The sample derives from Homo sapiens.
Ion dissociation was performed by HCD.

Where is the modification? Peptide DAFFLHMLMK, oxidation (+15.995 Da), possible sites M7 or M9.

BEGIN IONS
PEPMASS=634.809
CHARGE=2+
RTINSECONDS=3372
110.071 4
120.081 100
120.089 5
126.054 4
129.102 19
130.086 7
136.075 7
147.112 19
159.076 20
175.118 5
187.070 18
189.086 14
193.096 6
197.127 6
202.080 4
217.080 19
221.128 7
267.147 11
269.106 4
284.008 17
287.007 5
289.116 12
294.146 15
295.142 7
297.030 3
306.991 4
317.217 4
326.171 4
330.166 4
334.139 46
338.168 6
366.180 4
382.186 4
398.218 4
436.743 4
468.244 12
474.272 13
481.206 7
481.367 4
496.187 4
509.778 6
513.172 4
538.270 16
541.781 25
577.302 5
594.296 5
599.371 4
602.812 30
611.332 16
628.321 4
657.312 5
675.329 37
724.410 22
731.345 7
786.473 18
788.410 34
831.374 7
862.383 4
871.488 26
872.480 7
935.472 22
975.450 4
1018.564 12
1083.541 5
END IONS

The modification lies on M9, hence DAFFLHMLM[+15.9949]K. The evidence from y2 at 294.146 and b7 at 862.383 fits M9 and not M7.

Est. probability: 0.99
Peak assignments: 110.071 immonium H | 120.081 immonium F | 129.102 y1-H2O | 130.086 y1-NH3 | 147.112 y1 | 159.076 a2 | 187.070 b2 | 267.147 int FF-CO | 269.106 int HM | 294.146 y2 | 295.142 int FF | 334.139 b3 | 338.168 y5^2+ | 366.180 b6^2+ | 382.186 int LHM | 398.218 int FLH | 468.244 y7^2+ | 474.272 y4-CH4SO | 481.206 b4 | 509.778 y8-CH4SO^2+ | 538.270 y4 | 541.781 y8^2+ | 577.302 y9^2+ | 594.296 b5 | 602.812 prec-CH4SO^2+ | 611.332 y5-CH4SO | 675.329 y5 | 724.410 y6-CH4SO | 731.345 b6 | 788.410 y6 | 862.383 b7 | 871.488 y7-CH4SO | 935.472 y7